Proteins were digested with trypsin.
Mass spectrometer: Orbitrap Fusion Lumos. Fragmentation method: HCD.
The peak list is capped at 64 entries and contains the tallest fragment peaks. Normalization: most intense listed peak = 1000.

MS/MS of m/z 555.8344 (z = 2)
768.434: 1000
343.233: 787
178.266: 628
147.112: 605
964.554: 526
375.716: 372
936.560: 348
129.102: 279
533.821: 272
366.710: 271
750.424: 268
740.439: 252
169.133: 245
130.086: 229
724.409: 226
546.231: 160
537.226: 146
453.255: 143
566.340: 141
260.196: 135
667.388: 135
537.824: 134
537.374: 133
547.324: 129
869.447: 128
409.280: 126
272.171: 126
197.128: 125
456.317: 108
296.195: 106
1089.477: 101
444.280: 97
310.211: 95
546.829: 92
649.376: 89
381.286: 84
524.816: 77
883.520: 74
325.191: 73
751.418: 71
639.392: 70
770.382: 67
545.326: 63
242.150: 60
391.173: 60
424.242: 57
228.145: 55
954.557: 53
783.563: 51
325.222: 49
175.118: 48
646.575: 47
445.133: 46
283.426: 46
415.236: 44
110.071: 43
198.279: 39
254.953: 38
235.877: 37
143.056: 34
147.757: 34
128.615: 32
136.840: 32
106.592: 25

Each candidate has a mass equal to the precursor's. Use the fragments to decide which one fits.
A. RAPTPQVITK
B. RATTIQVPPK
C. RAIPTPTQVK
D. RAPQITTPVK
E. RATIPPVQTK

RAPQITTPVK, choice D. Matched fragment ions of the b and y series: 7 for A, 6 for B, 5 for C, 12 for D and 5 for E.

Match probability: 99%
Assignments: 147.11: y1, 343.23: y3, 444.28: y4, 545.33: y5, 883.52: y8, 954.56: y9, 228.15: b2, 453.26: b4, 566.34: b5, 667.39: b6, 768.43: b7, 964.55: b9, 129.10: y1-18, 130.09: y1-17, 325.22: y3-18, 649.38: b6-18, 325.19: b6-18(2+), 750.42: b7-18, 375.72: b7-18(2+), 424.24: b8-18(2+), 639.39: a6, 740.44: a7, 936.56: a9, 546.83: precursor-18(2+), 547.32: precursor-17(2+), 169.13: PV-28 internal, 197.13: PV internal, 242.15: QI internal